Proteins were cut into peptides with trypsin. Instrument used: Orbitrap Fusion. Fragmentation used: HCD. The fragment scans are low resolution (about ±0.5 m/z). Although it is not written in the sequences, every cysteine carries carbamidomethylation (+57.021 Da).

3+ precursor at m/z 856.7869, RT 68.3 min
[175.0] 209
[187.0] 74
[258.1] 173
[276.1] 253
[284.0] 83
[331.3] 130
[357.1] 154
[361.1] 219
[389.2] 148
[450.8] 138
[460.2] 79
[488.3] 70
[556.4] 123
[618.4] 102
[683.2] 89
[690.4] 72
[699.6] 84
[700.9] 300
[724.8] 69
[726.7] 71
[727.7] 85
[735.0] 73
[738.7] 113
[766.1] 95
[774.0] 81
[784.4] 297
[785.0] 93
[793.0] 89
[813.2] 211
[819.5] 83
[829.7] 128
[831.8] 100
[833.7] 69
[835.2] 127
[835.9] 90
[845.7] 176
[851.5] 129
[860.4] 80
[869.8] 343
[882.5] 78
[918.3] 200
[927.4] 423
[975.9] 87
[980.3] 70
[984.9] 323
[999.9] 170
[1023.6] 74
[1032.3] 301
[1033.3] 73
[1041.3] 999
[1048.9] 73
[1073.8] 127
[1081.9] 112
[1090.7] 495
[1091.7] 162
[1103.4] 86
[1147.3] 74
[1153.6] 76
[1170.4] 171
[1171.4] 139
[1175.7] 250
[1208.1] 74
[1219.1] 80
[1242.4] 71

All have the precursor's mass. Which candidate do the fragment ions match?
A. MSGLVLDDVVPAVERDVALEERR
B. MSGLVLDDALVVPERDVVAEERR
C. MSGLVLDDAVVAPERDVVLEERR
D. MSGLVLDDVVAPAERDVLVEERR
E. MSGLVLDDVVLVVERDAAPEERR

C: MSGLVLDDAVVAPERDVVLEERR. Totals of matched b and y ions: 16 for A, 17 for B, 22 for C, 20 for D and 17 for E.

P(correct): 0.99
Peak labels: 1041.3 (y18++), 1090.7 (y19++), 927.4 (y16++), 869.8 (y15++), 984.9 (y17++), 276.1 (b3), 1175.7 (y21++), 813.2 (y22+++ or b8-H2O), 175.0 (y1), 258.1 (b3-H2O), 389.2 (b4), 450.8 (y7++), 331.3 (y2), 835.2 (b16++), 556.4 (y14+++), 618.4 (y16+++), 727.7 (y19+++), 699.6 (y11++ or b14++), 1219.1 (y22++), 860.4 (y15-H2O++), 460.2 (y3), 882.5 (y7-H2O), 1147.3 (y20++), 735.0 (y12++), 488.3 (b5)